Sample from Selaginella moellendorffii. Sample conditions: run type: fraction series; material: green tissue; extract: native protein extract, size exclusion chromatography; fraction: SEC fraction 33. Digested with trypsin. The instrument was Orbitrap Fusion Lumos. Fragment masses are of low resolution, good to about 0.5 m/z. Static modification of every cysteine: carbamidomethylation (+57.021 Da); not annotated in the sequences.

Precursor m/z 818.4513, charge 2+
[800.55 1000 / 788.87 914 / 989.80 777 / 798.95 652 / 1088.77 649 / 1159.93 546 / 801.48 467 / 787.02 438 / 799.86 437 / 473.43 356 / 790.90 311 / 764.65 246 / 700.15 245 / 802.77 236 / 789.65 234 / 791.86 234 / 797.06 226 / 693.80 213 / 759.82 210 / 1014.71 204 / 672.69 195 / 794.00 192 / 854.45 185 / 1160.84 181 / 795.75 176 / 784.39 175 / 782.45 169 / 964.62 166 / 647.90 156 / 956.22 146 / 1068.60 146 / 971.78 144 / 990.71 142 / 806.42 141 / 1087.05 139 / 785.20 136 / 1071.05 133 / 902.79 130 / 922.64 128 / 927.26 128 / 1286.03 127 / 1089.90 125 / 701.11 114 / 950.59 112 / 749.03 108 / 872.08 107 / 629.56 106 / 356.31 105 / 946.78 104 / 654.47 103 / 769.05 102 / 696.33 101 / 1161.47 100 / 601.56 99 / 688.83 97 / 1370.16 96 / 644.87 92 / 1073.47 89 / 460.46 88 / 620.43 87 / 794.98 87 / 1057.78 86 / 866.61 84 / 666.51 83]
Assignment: SYLIAVSTEAKPTQK
Estimated probability: 0.99
Modified residues: none; Formula: C73H122N18O24; Calculated mass: 1634.8879 Da; Share of listed intensity explained: 27%; Backbone bonds with an ion: 8 of 14; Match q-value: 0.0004; Neutral mass: 1634.888 Da; Order not fixed by the main ion series: S1-Y2, T8-E9, P12-K15
Assigned peaks:
473.43	y4
601.56	y5
672.69	y6
902.79	y8
989.80	y9
1088.77	y10
1159.93	y11
693.80	y13^2
964.62	b9
629.56	b6-H2O
946.78	b9-H2O
990.71	y9 isotope
1089.90	y10 isotope
1160.84	y11 isotope